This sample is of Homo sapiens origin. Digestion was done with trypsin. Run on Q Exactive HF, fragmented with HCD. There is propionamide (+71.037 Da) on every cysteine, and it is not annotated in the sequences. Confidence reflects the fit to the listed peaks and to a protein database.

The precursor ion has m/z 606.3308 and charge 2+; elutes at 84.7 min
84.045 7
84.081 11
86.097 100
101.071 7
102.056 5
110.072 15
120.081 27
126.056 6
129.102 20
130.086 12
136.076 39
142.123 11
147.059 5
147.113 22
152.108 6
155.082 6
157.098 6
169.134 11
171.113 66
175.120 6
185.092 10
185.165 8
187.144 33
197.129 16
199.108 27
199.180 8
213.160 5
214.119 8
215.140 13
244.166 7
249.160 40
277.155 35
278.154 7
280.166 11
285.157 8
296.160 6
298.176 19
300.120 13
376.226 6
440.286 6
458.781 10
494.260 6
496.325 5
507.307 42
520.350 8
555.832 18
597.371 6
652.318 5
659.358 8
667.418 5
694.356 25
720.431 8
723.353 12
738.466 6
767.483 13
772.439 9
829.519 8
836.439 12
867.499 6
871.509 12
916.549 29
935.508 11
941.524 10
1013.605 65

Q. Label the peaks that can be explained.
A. 84.081 is K-NH3 immonium, 86.097 is L/I immonium, 129.102 is y(1)-H2O, 130.086 is y(1)-NH3, 136.076 is Y immonium, 147.113 is y(1), 249.160 is a(2), 277.155 is b(2), 278.154 is y(2), 376.226 is b(3), 652.318 is y(5), 659.358 is y(6)-CH4SO, 723.353 is y(6), 772.439 is y(7)-CH4SO, 836.439 is y(7), 871.509 is y(8)-CH4SO, 935.508 is y(8)

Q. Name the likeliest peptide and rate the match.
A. YLVLANM[+15.9949]LMK (strong)